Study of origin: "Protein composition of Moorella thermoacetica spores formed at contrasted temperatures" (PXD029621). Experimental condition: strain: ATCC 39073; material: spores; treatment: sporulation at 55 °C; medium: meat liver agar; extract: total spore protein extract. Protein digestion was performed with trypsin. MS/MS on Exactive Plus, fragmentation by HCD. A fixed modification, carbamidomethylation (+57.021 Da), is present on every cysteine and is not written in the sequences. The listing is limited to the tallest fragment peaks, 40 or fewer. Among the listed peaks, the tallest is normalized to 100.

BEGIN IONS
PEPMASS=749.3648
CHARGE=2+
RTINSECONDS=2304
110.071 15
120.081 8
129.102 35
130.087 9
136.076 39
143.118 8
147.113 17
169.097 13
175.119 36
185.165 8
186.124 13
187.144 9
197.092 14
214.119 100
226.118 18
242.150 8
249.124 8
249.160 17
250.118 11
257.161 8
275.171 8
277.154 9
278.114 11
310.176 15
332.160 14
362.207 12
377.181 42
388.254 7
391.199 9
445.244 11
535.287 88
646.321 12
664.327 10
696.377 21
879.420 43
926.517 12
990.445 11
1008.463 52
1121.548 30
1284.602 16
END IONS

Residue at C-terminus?
Residue: lysine (K).

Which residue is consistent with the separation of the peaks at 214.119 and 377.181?
The step is 163.062; tyrosine (Y) has residue mass 163.063 and matches it.

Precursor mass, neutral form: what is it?
The expression (m/z − 1.00728) × 2 evaluates to 1496.715 Da.

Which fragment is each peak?
ion	m/z
y1 +K	147.113
y2 +Y	310.176
y4 +PQ	535.287
y5 +E	664.327
y7 +SQ	879.420
y8 +E	1008.463
y9 +L	1121.548
y10 +Y	1284.602
b2 +VN	214.119
b3 +Y	377.181
y1-18	129.102
y1-17	130.087
y5-18	646.321
y8-18	990.445
b2-17	197.092
a2	186.124
internal PQ	226.118
internal YL-28	249.160
internal NY-28	250.118
internal YL	277.154
internal NY	278.114
internal NYL	391.199
imm Y	136.076

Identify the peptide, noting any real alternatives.
VNYLESQEPQYK
Estimated confidence: 0.99
Other candidates: n/a

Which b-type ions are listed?
b2 and b3.

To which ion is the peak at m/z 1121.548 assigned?
For m/z 1121.548, the assignment is y9: the last 9 residues (LESQEPQYK), charge 1+.

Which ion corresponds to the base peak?
Assignment for m/z 214.119: b2, i.e. the first 2 residues (VN), charge 1+.